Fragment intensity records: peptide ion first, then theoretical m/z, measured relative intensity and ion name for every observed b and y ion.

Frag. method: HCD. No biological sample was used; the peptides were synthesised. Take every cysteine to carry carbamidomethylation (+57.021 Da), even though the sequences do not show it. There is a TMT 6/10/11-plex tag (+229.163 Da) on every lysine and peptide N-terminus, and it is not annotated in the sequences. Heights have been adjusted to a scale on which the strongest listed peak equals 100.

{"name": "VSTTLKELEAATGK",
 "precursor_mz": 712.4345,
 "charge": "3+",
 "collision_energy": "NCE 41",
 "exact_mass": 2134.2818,
 "peak_list": [[329.239,64,"b1"],[376.276,100,"y1"],[416.271,23,"b2"],[433.297,42,"y2"],[517.318,15,"b3"],[534.345,45,"y3"],[544.858,21,"b6^2+"],[605.382,45,"y4"],[609.379,60,"b7^2+"],[618.366,28,"b4"],[665.921,27,"b8^2+"],[676.419,58,"y5"],[702.927,11,"y9^2+"],[730.442,61,"b9^2+"],[731.450,27,"b5"],[759.469,10,"y10^2+"],[765.961,35,"b10^2+"],[801.479,14,"b11^2+"],[805.462,23,"y6"],[809.993,9,"y11^2+"],[860.516,11,"y12^2+"],[904.032,24,"y13^2+"],[918.546,23,"y7"],[1047.588,21,"y8"]]}

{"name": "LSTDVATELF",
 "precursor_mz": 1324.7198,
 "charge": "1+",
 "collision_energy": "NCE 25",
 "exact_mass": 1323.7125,
 "peak_list": [[343.254,13,"b1"],[430.286,14,"b2"],[531.334,10,"b3"],[646.361,62,"b4"],[745.429,53,"b5"],[816.466,54,"b6"],[917.514,37,"b7"],[1046.557,86,"b8"],[1159.641,100,"b9"]]}

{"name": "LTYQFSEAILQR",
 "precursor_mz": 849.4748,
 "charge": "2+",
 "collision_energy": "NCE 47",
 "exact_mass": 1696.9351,
 "peak_list": [[175.119,100,"y1"],[303.178,23,"y2"],[343.254,98,"b1"],[444.302,71,"b2"],[529.346,7,"y4"],[600.383,26,"y5"],[607.365,45,"b3"],[729.425,5,"y6"],[735.424,62,"b4"],[816.457,5,"y7"],[882.492,16,"b5"],[963.526,4,"y8"],[969.524,14,"b6"],[1091.584,2,"y9"],[1098.567,12,"b7"],[1169.604,4,"b8"],[1254.648,4,"y10"],[1355.695,3,"y11"]]}

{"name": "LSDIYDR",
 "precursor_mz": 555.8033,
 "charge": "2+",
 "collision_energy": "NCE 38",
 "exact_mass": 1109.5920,
 "peak_list": [[175.119,100,"y1"],[290.146,5,"y2"],[343.254,13,"b1"],[430.286,7,"b2"],[453.209,5,"y3"],[545.313,95,"b3"],[566.293,59,"y4"],[658.397,28,"b4"],[681.320,3,"y5"],[768.352,11,"y6"],[821.461,9,"b5"],[936.488,25,"b6"]]}

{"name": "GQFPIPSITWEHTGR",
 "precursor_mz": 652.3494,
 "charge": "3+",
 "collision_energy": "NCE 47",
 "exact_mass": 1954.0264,
 "peak_list": [[175.119,8,"y1"],[232.140,4,"y2"],[287.192,14,"b1"],[333.188,6,"y3"],[415.250,100,"b2"],[470.247,16,"y4"],[562.319,92,"b3"],[599.290,7,"y5"],[659.371,7,"b4"],[772.456,6,"b5"],[785.369,5,"y6"],[886.417,6,"y7"],[999.501,1,"y8"],[1086.533,2,"y9"],[1183.585,4,"y10"]]}

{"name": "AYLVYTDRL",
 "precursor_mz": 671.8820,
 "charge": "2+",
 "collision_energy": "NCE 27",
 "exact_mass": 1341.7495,
 "peak_list": [[132.102,2,"y1"],[288.203,100,"y2"],[301.207,32,"b1"],[403.230,3,"y3"],[464.271,17,"b2"],[504.278,3,"y4"],[577.355,21,"b3"],[606.335,57,"b8^2+"],[667.341,11,"y5"],[676.423,35,"b4"],[766.409,9,"y6"],[839.486,12,"b5"],[879.493,8,"y7"],[940.534,4,"b6"],[1042.557,13,"y8"],[1055.561,32,"b7"]]}

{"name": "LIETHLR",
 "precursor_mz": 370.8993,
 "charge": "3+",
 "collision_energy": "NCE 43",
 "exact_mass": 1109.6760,
 "peak_list": [[175.119,50,"y1"],[213.135,17,"y3^2+"],[288.203,41,"y2"],[343.254,100,"b1"],[425.262,15,"y3"],[456.338,25,"b2"],[526.310,7,"y4"],[585.381,9,"b3"],[655.352,3,"y5"]]}

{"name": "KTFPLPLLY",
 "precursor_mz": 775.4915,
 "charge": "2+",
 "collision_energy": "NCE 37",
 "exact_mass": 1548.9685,
 "peak_list": [[182.081,2,"y1"],[295.165,7,"y2"],[466.802,12,"b4^2+"],[505.302,6,"y4"],[523.344,100,"b5^2+"],[571.871,19,"b6^2+"],[587.428,7,"b1"],[628.413,46,"b7^2+"],[684.955,5,"b8^2+"],[688.476,7,"b2"],[835.544,19,"b3"],[932.597,5,"b4"],[1045.681,28,"b5"],[1255.818,4,"b7"]]}

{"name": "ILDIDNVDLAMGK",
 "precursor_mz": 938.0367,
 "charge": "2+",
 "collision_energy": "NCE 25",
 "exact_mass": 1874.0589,
 "peak_list": [[343.254,61,"b1"],[376.276,27,"y1"],[433.297,34,"y2"],[456.338,30,"b2"],[564.338,29,"y3"],[571.365,100,"b3"],[635.375,23,"y4"],[684.449,21,"b4"],[748.459,67,"y5"],[799.476,70,"b5"],[863.486,29,"y6"],[913.519,15,"b6"],[962.554,8,"y7"],[1012.588,27,"b7"],[1076.597,58,"y8"],[1127.615,48,"b8"],[1191.624,22,"y9"],[1240.699,14,"b9"],[1304.708,53,"y10"],[1311.736,19,"b10"],[1419.735,24,"y11"],[1442.776,13,"b11"],[1499.798,7,"b12"],[1532.819,32,"y12"]]}

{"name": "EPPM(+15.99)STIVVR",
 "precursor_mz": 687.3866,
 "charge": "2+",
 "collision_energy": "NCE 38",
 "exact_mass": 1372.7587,
 "peak_list": [[175.119,31,"y1"],[274.187,2,"y2"],[359.213,100,"b1"],[373.256,2,"y3"],[456.266,9,"b2"],[459.758,5,"y8^2+"],[486.340,4,"y4"],[508.284,9,"y9^2+"],[587.388,8,"y5"],[674.420,7,"y6"],[700.354,2,"b4"],[888.433,2,"b6"],[918.508,1,"y8"],[1001.518,2,"b7"],[1015.560,7,"y9"]]}